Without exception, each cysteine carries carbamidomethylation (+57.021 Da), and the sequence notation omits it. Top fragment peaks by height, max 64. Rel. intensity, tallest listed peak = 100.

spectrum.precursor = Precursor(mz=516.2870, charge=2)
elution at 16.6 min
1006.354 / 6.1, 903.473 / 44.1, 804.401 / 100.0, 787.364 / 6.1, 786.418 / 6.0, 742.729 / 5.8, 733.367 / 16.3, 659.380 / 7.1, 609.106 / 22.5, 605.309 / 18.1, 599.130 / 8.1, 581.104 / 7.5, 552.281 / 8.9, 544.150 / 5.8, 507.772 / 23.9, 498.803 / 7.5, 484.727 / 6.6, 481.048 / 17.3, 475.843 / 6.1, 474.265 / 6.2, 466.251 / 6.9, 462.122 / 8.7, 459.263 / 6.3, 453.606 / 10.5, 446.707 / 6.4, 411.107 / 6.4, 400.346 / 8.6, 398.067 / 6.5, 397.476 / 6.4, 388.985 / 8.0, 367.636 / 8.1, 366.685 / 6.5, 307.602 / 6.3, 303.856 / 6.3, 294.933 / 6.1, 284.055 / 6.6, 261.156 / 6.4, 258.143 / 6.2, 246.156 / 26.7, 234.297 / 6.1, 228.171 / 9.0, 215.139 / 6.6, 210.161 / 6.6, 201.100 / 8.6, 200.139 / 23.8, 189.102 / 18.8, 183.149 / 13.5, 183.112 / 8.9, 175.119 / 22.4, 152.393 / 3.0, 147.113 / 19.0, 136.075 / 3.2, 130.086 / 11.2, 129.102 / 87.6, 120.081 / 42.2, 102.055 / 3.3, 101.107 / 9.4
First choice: KVAQMVEAR [firm, 99%]
Modified residues: none | Chemical formula: C43H78N14O13S | Calculated monoisotopic mass: 1030.5593 Da | Matched intensity: 37% | Observed mass: 1030.559 Da | Residues the ladder does not order: V6-E7
Fragment matches: 804.401 = y7, 903.473 = y8, 246.156 = y2, 507.772 = precursor-NH3^2, 175.119 = y1, 605.309 = y5, 733.367 = y6, 101.107 = a1, 228.171 = b2, 210.161 = b2-H2O, 474.265 = y4, 786.418 = b7, 102.055 = immonium E

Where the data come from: Experimental condition: run type: standard. Fragmented by HCD. No biological sample was used; the peptides were synthesised.